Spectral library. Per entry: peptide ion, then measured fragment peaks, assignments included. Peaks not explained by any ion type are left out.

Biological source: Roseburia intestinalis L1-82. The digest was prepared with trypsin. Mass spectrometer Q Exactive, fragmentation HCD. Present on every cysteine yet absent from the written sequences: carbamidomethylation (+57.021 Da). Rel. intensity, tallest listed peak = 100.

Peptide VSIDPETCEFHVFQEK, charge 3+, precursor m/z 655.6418
<pre>
mz:147.113 | relInt:34 | ion:y1
mz:159.113 | relInt:61 | ion:a2
mz:169.097 | relInt:12 | ion:b2-H2O
mz:173.128 | relInt:100 | ion:internal SI-CO
mz:183.113 | relInt:16 | ion:internal SI-H2O
mz:185.092 | relInt:17 | ion:internal DP-CO
mz:187.108 | relInt:78 | ion:b2
mz:199.108 | relInt:43 | ion:internal PE-CO
mz:201.123 | relInt:63 | ion:internal SI
mz:213.087 | relInt:26 | ion:internal DP
mz:227.102 | relInt:55 | ion:internal PE
mz:229.118 | relInt:24 | ion:internal ID
mz:258.108 | relInt:14 | ion:internal QE
mz:258.144 | relInt:26 | ion:y2-H2O
mz:276.155 | relInt:27 | ion:y2
mz:282.181 | relInt:22 | ion:b3-H2O
mz:300.191 | relInt:11 | ion:b3
mz:316.150 | relInt:37 | ion:internal SID
mz:328.150 | relInt:20 | ion:internal PET
mz:342.129 | relInt:23 | ion:internal DPE
mz:386.203 | relInt:14 | ion:y3-H2O
mz:387.186 | relInt:17 | ion:y3-NH3
mz:404.213 | relInt:16 | ion:y3
mz:415.218 | relInt:13 | ion:b4
mz:551.282 | relInt:59 | ion:y4
mz:650.350 | relInt:31 | ion:y5
mz:662.803 | relInt:28 | ion:y10++
mz:727.324 | relInt:11 | ion:y11++
mz:766.845 | relInt:13 | ion:y12-H2O++
mz:767.343 | relInt:15 | ion:y12-NH3++
mz:775.850 | relInt:90 | ion:y12++
mz:787.407 | relInt:33 | ion:y6
mz:833.364 | relInt:20 | ion:y13++
mz:934.475 | relInt:20 | ion:y7
mz:1063.515 | relInt:14 | ion:y8
mz:1223.552 | relInt:27 | ion:y9
mz:1324.596 | relInt:33 | ion:y10
</pre>
Certainty: confident, 99%

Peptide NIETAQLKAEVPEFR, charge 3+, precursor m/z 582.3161
<pre>
mz:120.081 | relInt:13 | ion:Imm-F
mz:169.134 | relInt:4 | ion:internal VP-CO
mz:173.092 | relInt:3 | ion:internal TA
mz:175.119 | relInt:10 | ion:y1
mz:197.129 | relInt:7 | ion:internal VP
mz:200.103 | relInt:12 | ion:internal AQ
mz:200.139 | relInt:100 | ion:a2
mz:211.107 | relInt:5 | ion:b2-NH3
mz:213.087 | relInt:5 | ion:internal ET-H2O
mz:214.155 | relInt:12 | ion:internal QL-CO
mz:215.139 | relInt:5 | ion:internal IE-CO
mz:227.103 | relInt:5 | ion:internal PE
mz:228.134 | relInt:16 | ion:b2
mz:231.098 | relInt:3 | ion:internal ET
mz:242.150 | relInt:7 | ion:internal QL
mz:242.186 | relInt:5 | ion:internal LK
mz:243.134 | relInt:4 | ion:internal IE
mz:274.645 | relInt:5 | ion:y4++
mz:301.151 | relInt:11 | ion:internal TAQ
mz:322.187 | relInt:28 | ion:y2
mz:357.177 | relInt:5 | ion:b3
mz:414.235 | relInt:4 | ion:internal TAQL
mz:430.193 | relInt:6 | ion:internal ETAQ
mz:451.230 | relInt:4 | ion:y3
mz:488.266 | relInt:3 | ion:y8++
mz:531.257 | relInt:5 | ion:y4-NH3
mz:548.283 | relInt:33 | ion:y4
mz:599.832 | relInt:4 | ion:y10-H2O++
mz:600.327 | relInt:6 | ion:y10-NH3++
mz:644.359 | relInt:7 | ion:y11++
mz:647.350 | relInt:14 | ion:y5
mz:694.881 | relInt:15 | ion:y12++
mz:750.397 | relInt:10 | ion:y13-H2O++
mz:759.402 | relInt:25 | ion:y13++
mz:776.392 | relInt:16 | ion:y6
mz:847.430 | relInt:38 | ion:y7
mz:975.527 | relInt:24 | ion:y8
mz:1088.610 | relInt:11 | ion:y9
</pre>
Certainty: confident, 99%